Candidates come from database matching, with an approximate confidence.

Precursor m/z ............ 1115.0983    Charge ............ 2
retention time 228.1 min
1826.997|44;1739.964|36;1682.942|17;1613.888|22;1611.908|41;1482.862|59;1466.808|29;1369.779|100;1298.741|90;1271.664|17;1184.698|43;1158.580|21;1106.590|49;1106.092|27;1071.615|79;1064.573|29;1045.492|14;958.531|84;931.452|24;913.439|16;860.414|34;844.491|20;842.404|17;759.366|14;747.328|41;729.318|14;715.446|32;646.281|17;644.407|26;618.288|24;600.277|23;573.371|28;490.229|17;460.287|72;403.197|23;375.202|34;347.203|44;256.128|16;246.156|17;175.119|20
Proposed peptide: TPGFSGAELANLINEAAILTAR - strong / TPGFSGAELANLLNEAAILTAR - very weak
The I/L forms fit the peaks equally well.
Modifications: none
Calculated mass: 2228.1801 Da
Neutral mass: 2228.182 Da
Labelled peaks, taking the likeliest candidate:
  175.119 y1
  246.156 y2
  256.128 b3
  347.203 y3
  375.202 a4
  403.197 b4
  460.287 y4
  490.229 b5
  573.371 y5
  600.277 b7-H2O
  618.288 b7
  644.407 y6
  715.446 y7
  729.318 b8-H2O
  747.328 b8
  842.404 b9-H2O
  844.491 y8
  860.414 b9
  913.439 b10-H2O
  931.452 b10
  958.531 y9
  1045.492 b11
  1064.573 y21²⁺
  1071.615 y10
  1106.092 p-H2O²⁺
  1106.590 p-NH3²⁺
  1158.580 b12
  1184.698 y11
  1271.664 b13
  1298.741 y12
  1369.779 y13
  1482.862 y14
  1611.908 y15
  1682.942 y16
  1739.964 y17
  1826.997 y18

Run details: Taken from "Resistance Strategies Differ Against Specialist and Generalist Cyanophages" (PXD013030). Experimental condition: organism: Synechococcus; treatment: cyanophage infection. Digestion of the proteins employed trypsin. Precursors were fragmented using HCD; instrument: Q Exactive.